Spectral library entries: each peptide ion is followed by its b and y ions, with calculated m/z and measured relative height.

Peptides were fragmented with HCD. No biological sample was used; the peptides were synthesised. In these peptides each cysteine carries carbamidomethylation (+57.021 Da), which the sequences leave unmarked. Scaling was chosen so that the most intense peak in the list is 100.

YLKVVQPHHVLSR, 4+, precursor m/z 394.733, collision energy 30
	(175.119;58) "y1"
	(262.151;18) "y2"
	(277.155;9) "b2"
	(282.496;7) "y7^3"
	(306.185;39) "y5^2"
	(366.226;4) "b6^2"
	(374.714;61) "y6^2"
	(375.235;49) "y3"
	(405.250;9) "b3"
	(423.241;74) "y7^2"
	(433.926;12) "y11^3"
	(471.621;7) "y12^3"
	(474.303;61) "y4"
	(487.270;12) "y8^2"
	(504.318;23) "b4"
	(536.804;16) "y9^2"
	(551.811;4) "b9^2"
	(586.338;32) "y10^2"
	(603.386;9) "b5"
	(611.362;100) "y5"
	(650.386;9) "y11^2"
	(748.421;14) "y6"
	(845.474;39) "y7"
	(965.557;4) "b8"
	(973.533;4) "y8"

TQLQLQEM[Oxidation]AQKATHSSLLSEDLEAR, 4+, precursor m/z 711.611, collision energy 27
	(175.119;4) "y1"
	(230.114;100) "b2"
	(246.156;11) "y2"
	(343.198;17) "b3"
	(375.199;6) "y3"
	(471.256;4) "b4"
	(488.283;10) "y4"
	(571.286;2) "b15^3"
	(584.340;3) "b5"
	(600.297;2) "b16^3"
	(603.310;14) "y5"
	(637.991;2) "b17^3"
	(658.337;1) "b11^2"
	(668.334;2) "y18^3"
	(678.841;6) "y12^2"
	(693.856;2) "b12^2"
	(704.697;2) "b19^3"
	(711.348;3) "y19^3"
	(729.365;2) "y13^2"
	(732.352;13) "y6"
	(754.034;8) "y20^3"
	(764.884;3) "y14^2"
	(786.053;7) "b21^3"
	(791.729;23) "y21^3"
	(812.909;1) "b14^2"
	(819.384;49) "y7"
	(828.931;7) "y15^2"
	(834.415;27) "y22^3"
	(866.762;10) "b23^3"
	(872.110;83) "y23^3"
	(892.961;3) "y16^2"
	(914.796;1) "y24^3"
	(928.479;1) "y17^2"
	(932.468;23) "y8"
	(956.483;3) "b17^2"
	(1001.997;4) "y18^2"
	(1013.025;1) "b18^2"
	(1045.552;7) "y9"
	(1066.518;4) "y19^2"
	(1121.063;1) "b20^2"
	(1130.547;3) "y20^2"
	(1132.584;9) "y10"
	(1178.576;3) "b21^2"
	(1187.089;7) "y21^2"
	(1187.573;6) "b10"
	(1219.616;8) "y11"
	(1356.675;1) "y12"
	(1457.723;1) "y13"

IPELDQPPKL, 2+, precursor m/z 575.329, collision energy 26
	(132.102;1) "y1"
	(211.144;4) "b2"
	(260.197;1) "y2"
	(340.187;4) "b3"
	(357.250;2) "y3"
	(454.302;10) "y4"
	(509.782;3) "b9^2"
	(518.787;100) "y9^2"
	(568.298;4) "b5"
	(582.361;5) "y5"
	(696.356;6) "b6"
	(697.388;4) "y6"
	(793.409;1) "b7"
	(810.472;6) "y7"
	(939.515;10) "y8"
	(1036.567;10) "y9"

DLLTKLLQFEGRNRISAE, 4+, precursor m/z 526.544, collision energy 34
	(148.060;8) "y1"
	(229.118;37) "b2"
	(342.202;3) "b3"
	(443.250;1) "b4"
	(451.744;13) "y8^2"
	(516.265;5) "y9^2"
	(554.309;40) "y14^3"
	(587.992;62) "y15^3"
	(589.799;27) "y10^2"
	(625.686;100) "y16^3"
	(653.829;35) "y11^2"
	(663.381;2) "y17^3"
	(684.429;3) "b6"
	(710.371;54) "y12^2"
	(766.913;88) "y13^2"
	(830.960;32) "y14^2"
	(881.484;12) "y15^2"

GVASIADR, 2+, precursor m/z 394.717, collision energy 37
	(157.097;68) "b2"
	(175.119;100) "y1"
	(228.134;9) "b3"
	(237.637;1) "y4^2"
	(290.146;9) "y2"
	(315.166;1) "b4"
	(361.183;46) "y3"
	(474.267;29) "y4"
	(561.299;50) "y5"
	(614.314;13) "b7"
	(632.336;74) "y6"

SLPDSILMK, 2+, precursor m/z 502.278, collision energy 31
	(147.113;25) "y1"
	(201.123;20) "b2"
	(278.153;9) "y2"
	(391.237;10) "y3"
	(402.220;100) "y7^2"
	(413.203;10) "b4"
	(504.321;3) "y4"
	(591.353;21) "y5"
	(706.380;28) "y6"
	(803.433;76) "y7"

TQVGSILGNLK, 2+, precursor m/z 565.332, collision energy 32
	(147.113;30) "y1"
	(230.114;100) "b2"
	(260.197;23) "y2"
	(329.182;8) "b3"
	(329.218;2) "y6^2"
	(374.240;5) "y3"
	(431.261;25) "y4"
	(450.779;5) "y9^2"
	(544.345;21) "y5"
	(657.429;10) "y6"
	(744.461;15) "y7"
	(801.483;73) "y8"
	(900.551;86) "y9"

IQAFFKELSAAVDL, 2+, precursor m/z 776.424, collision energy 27
	(132.102;10) "y1"
	(242.150;100) "b2"
	(247.129;81) "y2"
	(313.187;50) "b3"
	(346.197;21) "y3"
	(417.234;8) "y4"
	(460.255;18) "b4"
	(488.271;4) "y5"
	(489.276;2) "b8^2"
	(532.792;7) "b9^2"
	(568.311;34) "b10^2"
	(575.304;4) "y6"
	(603.830;62) "b11^2"
	(607.324;19) "b5"
	(653.364;14) "b12^2"
	(710.877;20) "b13^2"
	(719.882;2) "y13^2"
	(735.419;4) "b6"
	(864.461;12) "b7"
	(945.525;7) "y9"
	(977.545;19) "b8"
	(1064.578;31) "b9"
	(1092.594;10) "y10"
	(1135.615;23) "b10"
	(1206.652;67) "b11"
	(1239.662;12) "y11"
	(1305.720;21) "b12"
	(1310.699;31) "y12"
	(1420.747;7) "b13"

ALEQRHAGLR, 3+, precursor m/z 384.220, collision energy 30
	(175.119;13) "y1"
	(185.128;8) "b2"
	(277.164;3) "y5^2"
	(345.224;8) "y3"
	(355.214;5) "y6^2"
	(368.198;2) "b6^2"
	(416.262;13) "y4"
	(419.244;44) "y7^2"
	(483.765;100) "y8^2"
	(540.307;35) "y9^2"
	(553.320;9) "y5"

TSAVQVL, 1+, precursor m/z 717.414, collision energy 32
	(132.102;33) "y1"
	(189.087;10) "b2"
	(231.170;6) "y2"
	(260.124;100) "b3"
	(359.193;78) "b4"
	(359.229;13) "y3"
	(487.251;57) "b5"
	(586.320;21) "b6"

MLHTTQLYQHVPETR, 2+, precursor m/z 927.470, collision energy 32
	(175.119;7) "y1"
	(276.167;28) "y2"
	(382.191;39) "b3"
	(405.209;2) "y3"
	(483.238;13) "b4"
	(502.262;100) "y4"
	(584.286;4) "b5"
	(601.330;21) "y5"
	(686.354;3) "y11^2"
	(712.345;9) "b6"
	(736.878;3) "y12^2"
	(738.389;20) "y6"
	(805.408;35) "y13^2"
	(825.429;11) "b7"
	(861.950;5) "y14^2"
	(866.448;15) "y7"
	(988.492;7) "b8"
	(1029.511;28) "y8"
	(1116.551;6) "b9"
	(1142.595;18) "y9"
	(1253.609;14) "b10"
	(1270.654;14) "y10"
	(1352.678;15) "b11"
	(1371.702;24) "y11"
	(1472.749;25) "y12"
	(1578.773;2) "b13"
	(1609.808;2) "y13"